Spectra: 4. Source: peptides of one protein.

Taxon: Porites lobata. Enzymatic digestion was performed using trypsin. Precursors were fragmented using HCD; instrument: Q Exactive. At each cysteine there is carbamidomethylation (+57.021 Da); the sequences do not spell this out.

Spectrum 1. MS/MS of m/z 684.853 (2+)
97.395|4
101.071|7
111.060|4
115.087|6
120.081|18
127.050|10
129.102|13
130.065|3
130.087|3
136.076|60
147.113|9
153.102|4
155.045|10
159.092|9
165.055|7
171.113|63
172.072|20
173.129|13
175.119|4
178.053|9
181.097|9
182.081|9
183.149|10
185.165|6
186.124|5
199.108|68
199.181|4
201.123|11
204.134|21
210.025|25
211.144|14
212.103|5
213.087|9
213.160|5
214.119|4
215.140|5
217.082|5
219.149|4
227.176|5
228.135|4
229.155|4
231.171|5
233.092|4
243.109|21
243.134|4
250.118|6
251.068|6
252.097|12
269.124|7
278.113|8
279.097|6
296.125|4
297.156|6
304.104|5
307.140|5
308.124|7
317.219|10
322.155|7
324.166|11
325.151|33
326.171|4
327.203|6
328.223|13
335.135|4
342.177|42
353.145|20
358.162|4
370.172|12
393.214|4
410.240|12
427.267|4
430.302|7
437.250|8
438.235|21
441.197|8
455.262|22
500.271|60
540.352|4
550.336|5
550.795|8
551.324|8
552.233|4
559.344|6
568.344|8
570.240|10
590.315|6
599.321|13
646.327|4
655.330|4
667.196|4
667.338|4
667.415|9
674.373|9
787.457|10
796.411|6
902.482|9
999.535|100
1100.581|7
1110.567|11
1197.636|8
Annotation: [(129.102, "y1-18"), (130.087, "y1-17"), (147.113, "y1"), (155.045, "b2-17"), (172.072, "b2"), (186.124, "y2-18"), (204.134, "y2"), (252.097, "b3-17"), (269.124, "b3"), (317.219, "y3"), (326.171, "PDI internal"), (342.177, "a4"), (353.145, "b4-17"), (358.162, "IDE internal"), (370.172, "b4"), (430.302, "y4"), (441.197, "PDID internal"), (500.271, "y9(2+)"), (550.795, "y10(2+)"), (559.344, "y5"), (570.240, "PDIDE internal"), (590.315, "y11-18(2+)"), (599.321, "y11(2+)"), (674.373, "y6"), (787.457, "y7"), (902.482, "y8"), (999.535, "y9"), (1100.581, "y10"), (1197.636, "y11")]
Possible peptides:
  GNPTPDIDELIGK: 99%

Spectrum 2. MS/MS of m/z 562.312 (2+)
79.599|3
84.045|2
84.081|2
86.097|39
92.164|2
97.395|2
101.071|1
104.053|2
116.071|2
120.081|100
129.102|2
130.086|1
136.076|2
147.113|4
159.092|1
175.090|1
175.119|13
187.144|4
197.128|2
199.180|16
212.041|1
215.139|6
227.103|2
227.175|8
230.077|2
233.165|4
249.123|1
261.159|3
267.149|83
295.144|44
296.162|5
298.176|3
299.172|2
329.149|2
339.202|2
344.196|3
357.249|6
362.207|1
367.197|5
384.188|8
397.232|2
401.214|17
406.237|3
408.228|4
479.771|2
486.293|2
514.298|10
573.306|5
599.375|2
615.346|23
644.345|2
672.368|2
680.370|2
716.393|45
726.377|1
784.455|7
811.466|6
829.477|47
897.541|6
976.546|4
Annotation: [(84.045, "immonium E-18"), (86.097, "immonium L/I"), (120.081, "immonium F"), (175.119, "y1"), (187.144, "LT-28 internal"), (197.128, "LT-18 internal"), (215.139, "LT internal"), (227.103, "PE internal"), (233.165, "FL-28 internal"), (261.159, "FL internal"), (267.149, "a2"), (295.144, "b2"), (299.172, "y5-18(2+)"), (344.196, "FLT-18 internal"), (362.207, "FLT internal"), (384.188, "y3-17"), (401.214, "y3"), (406.237, "y7-18(2+)"), (408.228, "b3"), (479.771, "y8-18(2+)"), (514.298, "y4"), (615.346, "y5"), (716.393, "y6"), (811.466, "y7-18"), (829.477, "y7"), (976.546, "y8")]
Possible peptides:
  FFLTTLPER: 99%

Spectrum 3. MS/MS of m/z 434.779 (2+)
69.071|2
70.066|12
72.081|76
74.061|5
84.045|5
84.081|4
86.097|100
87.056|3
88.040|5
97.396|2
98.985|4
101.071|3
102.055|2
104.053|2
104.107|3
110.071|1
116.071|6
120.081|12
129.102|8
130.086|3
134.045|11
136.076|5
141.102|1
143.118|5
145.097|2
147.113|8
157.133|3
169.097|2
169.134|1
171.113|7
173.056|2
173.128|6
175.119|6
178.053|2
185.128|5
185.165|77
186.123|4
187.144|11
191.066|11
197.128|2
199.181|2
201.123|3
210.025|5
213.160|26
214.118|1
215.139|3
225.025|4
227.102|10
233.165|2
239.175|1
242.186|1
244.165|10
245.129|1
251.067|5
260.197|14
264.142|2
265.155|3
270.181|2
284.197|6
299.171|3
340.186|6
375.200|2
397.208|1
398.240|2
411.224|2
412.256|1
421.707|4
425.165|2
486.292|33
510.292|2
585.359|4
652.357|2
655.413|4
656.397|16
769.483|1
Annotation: [(70.066, "immonium P"), (72.081, "immonium V"), (84.045, "immonium E-18"), (84.081, "immonium K-17"), (86.097, "immonium L/I"), (102.055, "immonium E"), (129.102, "y1-18"), (130.086, "y1-17"), (143.118, "AV-28 internal"), (147.113, "y1"), (157.133, "LA-28 internal"), (169.134, "VP-28 internal"), (171.113, "AV internal"), (185.128, "LA internal"), (185.165, "a2"), (197.128, "VP internal"), (213.160, "b2"), (227.102, "PE internal"), (242.186, "y2-18"), (260.197, "y2"), (284.197, "b3"), (340.186, "PEI internal"), (397.208, "AVPE internal"), (486.292, "y4"), (585.359, "y5"), (656.397, "y6"), (769.483, "y7")]
Possible peptides:
  VLAVPEIK: 99%

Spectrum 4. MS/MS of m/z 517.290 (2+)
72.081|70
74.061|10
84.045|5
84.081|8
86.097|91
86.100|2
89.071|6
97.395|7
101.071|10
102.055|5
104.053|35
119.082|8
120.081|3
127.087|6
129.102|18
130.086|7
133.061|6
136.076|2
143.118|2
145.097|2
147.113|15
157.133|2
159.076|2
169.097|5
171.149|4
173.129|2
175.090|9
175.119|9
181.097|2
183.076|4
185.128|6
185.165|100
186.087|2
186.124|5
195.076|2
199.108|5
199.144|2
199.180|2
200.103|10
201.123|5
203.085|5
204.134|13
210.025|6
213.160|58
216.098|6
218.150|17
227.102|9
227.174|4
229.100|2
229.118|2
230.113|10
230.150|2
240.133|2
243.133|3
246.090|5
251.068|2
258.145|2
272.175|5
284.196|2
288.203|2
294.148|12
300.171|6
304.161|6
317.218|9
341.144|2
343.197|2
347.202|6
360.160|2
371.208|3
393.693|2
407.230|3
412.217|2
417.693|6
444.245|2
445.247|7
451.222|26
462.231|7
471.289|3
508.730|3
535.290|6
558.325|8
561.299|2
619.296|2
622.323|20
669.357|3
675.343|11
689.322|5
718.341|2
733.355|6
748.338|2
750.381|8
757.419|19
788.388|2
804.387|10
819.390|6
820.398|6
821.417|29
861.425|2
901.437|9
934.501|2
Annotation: [(72.081, "immonium V"), (84.045, "immonium Q-17"), (84.081, "immonium K-17"), (86.097, "immonium L/I"), (101.071, "immonium Q"), (104.053, "immonium M"), (129.102, "y1-18"), (130.086, "y1-17"), (147.113, "y1"), (157.133, "LA-28 internal"), (185.128, "LA internal"), (185.165, "a2"), (200.103, "AQ internal"), (213.160, "b2"), (216.098, "QS internal"), (230.150, "y2-64"), (284.196, "b3"), (294.148, "y2"), (407.230, "y3"), (471.289, "y5-64"), (535.290, "y5"), (558.325, "y6-64"), (622.323, "y6"), (733.355, "y7-17"), (750.381, "y7"), (757.419, "y8-64"), (804.387, "y8-17"), (821.417, "y8"), (934.501, "y9")]
Possible peptides:
  VLAQSGAIM(ox)K: 99%

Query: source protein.
Glutathione S-transferase (PLOB_00001229, A0ABN8Q1F9).

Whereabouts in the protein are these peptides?
VLAQSGAIMK (63-72), FFLTTLPER (124-132), GNPTPDIDELIGK (329-341), VLAVPEIK (352-359).

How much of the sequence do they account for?
40 of 370 residues covered (11%).